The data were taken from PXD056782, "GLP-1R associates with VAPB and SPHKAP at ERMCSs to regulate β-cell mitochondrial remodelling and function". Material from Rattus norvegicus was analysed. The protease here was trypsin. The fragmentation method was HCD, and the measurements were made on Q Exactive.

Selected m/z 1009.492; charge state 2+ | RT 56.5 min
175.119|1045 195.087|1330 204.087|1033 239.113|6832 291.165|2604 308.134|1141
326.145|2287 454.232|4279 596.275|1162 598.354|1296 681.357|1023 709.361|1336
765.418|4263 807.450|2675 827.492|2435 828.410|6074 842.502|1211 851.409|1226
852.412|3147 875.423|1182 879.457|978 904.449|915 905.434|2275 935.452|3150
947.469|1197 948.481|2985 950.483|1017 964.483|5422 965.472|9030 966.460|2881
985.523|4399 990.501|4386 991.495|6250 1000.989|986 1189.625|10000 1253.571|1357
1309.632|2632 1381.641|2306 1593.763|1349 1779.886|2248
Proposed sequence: THSVNGITEEANPTIYSGK, 0.99
Theoretical neutral mass: 2016.9752 Da | Intensity explained: 30% | Bond coverage: 10 of 18 | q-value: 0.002
Labelled peaks:
175.119|1045 [unknown] 195.087|1330 [unknown] 204.087|1033 [unknown] 239.113|6832 [b2] 291.165|2604 [y3] 308.134|1141 [b3-H2O]
326.145|2287 [b3] 454.232|4279 [y4] 596.275|1162 [b6] 598.354|1296 [unknown] 681.357|1023 [unknown] 709.361|1336 [b7]
765.418|4263 [y7] 807.450|2675 [unknown] 827.492|2435 [unknown] 828.410|6074 [unknown] 842.502|1211 [unknown] 851.409|1226 [unknown]
852.412|3147 [unknown] 875.423|1182 [unknown] 879.457|978 [y8] 904.449|915 [unknown] 905.434|2275 [unknown] 935.452|3150 [unknown]
947.469|1197 [unknown] 948.481|2985 [unknown] 950.483|1017 [y9] 964.483|5422 [unknown] 965.472|9030 [unknown] 966.460|2881 [unknown]
985.523|4399 [unknown] 990.501|4386 [unknown] 991.495|6250 [unknown] 1000.989|986 [prec-NH3 2+] 1189.625|10000 [unknown] 1253.571|1357 [b12]
1309.632|2632 [y12] 1381.641|2306 [unknown] 1593.763|1349 [y15] 1779.886|2248 [y17]